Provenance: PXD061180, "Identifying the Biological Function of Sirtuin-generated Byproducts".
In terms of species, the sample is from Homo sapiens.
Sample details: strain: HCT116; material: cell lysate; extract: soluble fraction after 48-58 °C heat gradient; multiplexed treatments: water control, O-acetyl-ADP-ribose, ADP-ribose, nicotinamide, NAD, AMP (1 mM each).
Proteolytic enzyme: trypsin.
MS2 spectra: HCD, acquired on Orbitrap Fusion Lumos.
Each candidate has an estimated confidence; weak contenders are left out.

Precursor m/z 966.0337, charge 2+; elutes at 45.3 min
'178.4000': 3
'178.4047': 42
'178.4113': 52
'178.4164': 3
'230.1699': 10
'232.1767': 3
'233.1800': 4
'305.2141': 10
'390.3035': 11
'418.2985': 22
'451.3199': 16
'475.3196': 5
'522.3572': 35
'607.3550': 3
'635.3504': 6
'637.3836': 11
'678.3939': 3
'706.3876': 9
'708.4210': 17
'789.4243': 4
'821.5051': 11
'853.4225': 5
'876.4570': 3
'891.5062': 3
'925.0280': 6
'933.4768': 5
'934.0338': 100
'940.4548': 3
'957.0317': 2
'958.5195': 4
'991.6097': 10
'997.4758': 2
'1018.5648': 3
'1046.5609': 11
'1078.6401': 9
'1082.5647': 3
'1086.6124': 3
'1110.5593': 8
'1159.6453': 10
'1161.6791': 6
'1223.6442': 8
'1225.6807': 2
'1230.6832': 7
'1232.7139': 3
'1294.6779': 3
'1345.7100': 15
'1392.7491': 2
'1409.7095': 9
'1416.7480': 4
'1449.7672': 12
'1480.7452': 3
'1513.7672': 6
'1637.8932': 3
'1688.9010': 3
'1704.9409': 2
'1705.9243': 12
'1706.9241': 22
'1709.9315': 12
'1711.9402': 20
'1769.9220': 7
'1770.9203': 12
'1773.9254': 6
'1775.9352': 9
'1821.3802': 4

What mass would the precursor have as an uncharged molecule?
With 1.00728 as the proton mass, (m/z − 1.00728) × 2 = 1930.053 Da.

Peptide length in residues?
It has 13 residues.

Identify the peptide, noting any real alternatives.
(+304.21)-IGC(+57.02)AM(+15.99)SGLIADAK(+304.21)
Chance of being right: 99%
Not ruled out: none found

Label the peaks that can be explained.
451.3199 y1, 522.3572 y2, 637.3836 y3, 708.4210 y4, 821.5051 y5, 991.6097 y7, 1078.6401 y8, 1225.6807 y9, 1513.7672 y12, 418.2985 b1, 475.3196 b2, 635.3504 b3, 706.3876 b4, 853.4225 b5, 940.4548 b6, 997.4758 b7, 1110.5593 b8, 1223.6442 b9, 1294.6779 b10, 1409.7095 b11, 1480.7452 b12, 1161.6791 y9-CH4SO, 1232.7139 y10-CH4SO, 1392.7491 y11-CH4SO, 1449.7672 y12-CH4SO, 789.4243 b5-CH4SO, 876.4570 b6-CH4SO, 933.4768 b7-CH4SO, 1046.5609 b8-CH4SO, 1159.6453 b9-CH4SO, 1230.6832 b10-CH4SO, 1345.7100 b11-CH4SO, 1416.7480 b12-CH4SO, 390.3035 a1, 607.3550 a3, 678.3939 a4, 1082.5647 a8, 934.0338 precursor-CH4SO^2+, 957.0317 precursor-H2O^2+, 305.2141 tag ion

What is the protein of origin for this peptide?
Proteasome subunit alpha type-5 (PSMA5, P28066), residues 74 to 86.